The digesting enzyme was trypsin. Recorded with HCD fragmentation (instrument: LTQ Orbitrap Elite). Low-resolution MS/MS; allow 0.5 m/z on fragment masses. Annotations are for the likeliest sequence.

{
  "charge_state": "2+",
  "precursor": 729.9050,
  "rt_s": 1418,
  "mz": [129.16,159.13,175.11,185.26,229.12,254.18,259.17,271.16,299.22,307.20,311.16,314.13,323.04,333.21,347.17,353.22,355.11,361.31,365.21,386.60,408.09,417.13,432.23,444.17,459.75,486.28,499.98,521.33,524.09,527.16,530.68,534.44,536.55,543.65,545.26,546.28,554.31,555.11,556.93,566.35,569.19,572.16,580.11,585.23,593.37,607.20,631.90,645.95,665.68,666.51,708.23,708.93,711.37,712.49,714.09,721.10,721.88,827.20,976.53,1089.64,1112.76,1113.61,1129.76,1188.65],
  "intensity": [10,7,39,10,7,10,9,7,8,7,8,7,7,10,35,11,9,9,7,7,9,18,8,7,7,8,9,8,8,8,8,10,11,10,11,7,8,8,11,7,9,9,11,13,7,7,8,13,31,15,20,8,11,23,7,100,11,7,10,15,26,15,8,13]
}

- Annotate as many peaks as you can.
  175.11 y1; 347.17 y3; 976.53 y10; 1089.64 y11; 545.26 y11^2; 1188.65 y12; 271.16 b2; 556.93 b11^2; 229.12 y2-17; 444.17 y4-18; 254.18 b2-17; 353.22 b3-17; 721.10 parent-18^2

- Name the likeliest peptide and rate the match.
  1. NRVIGSGTVLDTAR: firm

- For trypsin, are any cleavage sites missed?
  The peptide has 1, after R2.

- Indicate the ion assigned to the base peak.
  The ion parent-18^2 accounts for m/z 721.10: the whole peptide after loss of water.